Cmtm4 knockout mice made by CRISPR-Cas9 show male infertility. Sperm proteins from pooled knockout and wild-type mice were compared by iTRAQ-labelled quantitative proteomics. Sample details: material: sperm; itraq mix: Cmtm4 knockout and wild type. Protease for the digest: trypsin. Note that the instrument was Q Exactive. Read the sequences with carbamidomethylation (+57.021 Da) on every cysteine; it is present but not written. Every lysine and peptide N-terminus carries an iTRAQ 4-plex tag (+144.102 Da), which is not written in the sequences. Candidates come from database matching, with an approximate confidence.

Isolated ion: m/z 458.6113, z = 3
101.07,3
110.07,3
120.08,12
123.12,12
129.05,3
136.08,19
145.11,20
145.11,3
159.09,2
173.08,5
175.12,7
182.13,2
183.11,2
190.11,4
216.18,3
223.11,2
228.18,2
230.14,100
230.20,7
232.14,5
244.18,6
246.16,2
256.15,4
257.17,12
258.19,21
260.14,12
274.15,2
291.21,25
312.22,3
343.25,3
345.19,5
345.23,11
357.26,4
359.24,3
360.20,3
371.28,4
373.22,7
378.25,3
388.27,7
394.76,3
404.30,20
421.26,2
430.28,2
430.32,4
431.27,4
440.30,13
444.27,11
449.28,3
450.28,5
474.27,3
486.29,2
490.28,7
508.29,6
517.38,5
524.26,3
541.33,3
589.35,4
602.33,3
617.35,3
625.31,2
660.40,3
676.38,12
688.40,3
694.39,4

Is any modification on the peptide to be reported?
Modifications to report: none.

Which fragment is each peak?
291.21  y1 +K
404.30  y2 +L
517.38  y3 +L
258.19  b1 +L
421.26  b2 +Y
508.29  b3 +S
694.39  b5 +VS
490.28  b3-H2O
589.35  b4-H2O
676.38  b5-H2O
230.20  a1
136.08  immonium Y
145.11  whole tag

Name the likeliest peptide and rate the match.
1) LYSVSYLLK (high)

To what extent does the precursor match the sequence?
Calculated m/z: 458.6143; error: -6.5 ppm.